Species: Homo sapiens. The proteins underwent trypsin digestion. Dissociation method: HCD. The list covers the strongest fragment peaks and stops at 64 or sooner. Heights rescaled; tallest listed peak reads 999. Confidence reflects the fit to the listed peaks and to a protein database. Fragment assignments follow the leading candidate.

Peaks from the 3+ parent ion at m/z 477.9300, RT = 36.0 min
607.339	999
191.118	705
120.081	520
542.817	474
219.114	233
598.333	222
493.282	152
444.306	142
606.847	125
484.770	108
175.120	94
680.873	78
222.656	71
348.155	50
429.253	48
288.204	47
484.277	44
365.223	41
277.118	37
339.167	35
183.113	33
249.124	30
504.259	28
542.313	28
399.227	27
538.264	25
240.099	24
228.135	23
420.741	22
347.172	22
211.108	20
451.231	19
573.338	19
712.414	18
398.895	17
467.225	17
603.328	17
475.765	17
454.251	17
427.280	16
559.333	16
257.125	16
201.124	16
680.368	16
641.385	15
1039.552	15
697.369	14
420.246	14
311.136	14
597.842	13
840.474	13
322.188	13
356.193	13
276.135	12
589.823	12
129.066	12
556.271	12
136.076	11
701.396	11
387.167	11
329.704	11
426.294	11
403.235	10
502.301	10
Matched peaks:
ion	m/z
imm(F)	120.081
y1+	175.120
a2+	191.118
b2+	219.114
y3++	222.656
int(VQ)	228.135
int(FQ(+0.98)-CO)	249.124
int(QQ)	257.125
int(FQ(+0.98))	277.118
y5++	329.704
b3+	348.155
int(VQQ)	356.193
y6++	365.223
int(AVDL)	399.227
y7-H2O++	420.246
y7-NH3++	420.741
y3-H2O+	426.294
y3-NH3+	427.280
y7++	429.253
y3+	444.306
y11+++	454.251
y8-H2O++	484.277
y8-NH3++	484.770
y8++	493.282
y9++	542.817
y4+	559.333
y10-H2O++	598.333
y10++	607.339
y11++	680.873
y6-NH3+	712.414
y7-NH3+	840.474
Putative peptide: AFQ(+0.98)VQQAVDLRR
Certainty: confident, 99%
Modifications: deamidation on Q3
Formula: C62H102N20O19
Error: +3.6 ppm
Cleavages seen: 10 of 11
From protein: Bone morphogenetic protein 1 (BMP1, P13497)
Species: Homo sapiens
Stretches of unproven order: L10-R11